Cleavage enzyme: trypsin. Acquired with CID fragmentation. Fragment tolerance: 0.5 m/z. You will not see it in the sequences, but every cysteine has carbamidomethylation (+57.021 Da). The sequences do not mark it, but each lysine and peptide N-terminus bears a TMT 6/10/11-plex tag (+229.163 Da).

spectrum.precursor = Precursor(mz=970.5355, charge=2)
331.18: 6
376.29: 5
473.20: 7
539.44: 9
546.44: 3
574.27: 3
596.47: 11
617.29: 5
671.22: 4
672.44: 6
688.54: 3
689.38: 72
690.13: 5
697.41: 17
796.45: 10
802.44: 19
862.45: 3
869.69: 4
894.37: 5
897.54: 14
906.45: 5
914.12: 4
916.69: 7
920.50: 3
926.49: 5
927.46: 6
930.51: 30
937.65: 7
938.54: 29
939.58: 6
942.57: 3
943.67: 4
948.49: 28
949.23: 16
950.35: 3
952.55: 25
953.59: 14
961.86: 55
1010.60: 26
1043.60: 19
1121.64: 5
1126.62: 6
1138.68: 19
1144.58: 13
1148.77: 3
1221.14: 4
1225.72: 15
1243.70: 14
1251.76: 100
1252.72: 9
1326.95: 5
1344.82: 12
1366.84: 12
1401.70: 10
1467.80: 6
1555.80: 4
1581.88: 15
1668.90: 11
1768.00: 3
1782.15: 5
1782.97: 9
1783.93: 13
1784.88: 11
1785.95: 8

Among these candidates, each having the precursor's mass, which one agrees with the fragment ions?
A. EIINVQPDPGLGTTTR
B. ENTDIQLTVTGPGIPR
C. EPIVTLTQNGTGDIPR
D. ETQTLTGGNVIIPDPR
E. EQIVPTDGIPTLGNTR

B fits best. Matched fragment ions of the b and y series: 4 for A, 23 for B, 4 for C, 6 for D and 6 for E.

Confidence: confident
Explained peaks: 331.18 a1, 473.20 b2, 539.44 y5, 546.44 a3, 574.27 b3, 596.47 y6, 671.22 b4-H2O, 672.44 b4-NH3, 689.38 b4, 697.41 y7, 796.45 y8, 802.44 b5, 897.54 y9, 930.51 b6, 961.86 precursor-H2O++, 1010.60 y10, 1043.60 b7, 1121.64 y11-NH3, 1126.62 b8-H2O, 1138.68 y11, 1144.58 b8, 1225.72 b9-H2O, 1243.70 b9, 1251.76 y12, 1252.72 y12 13C, 1344.82 b10, 1366.84 y13, 1401.70 b11, 1467.80 y14, 1555.80 b13, 1581.88 y15, 1668.90 b14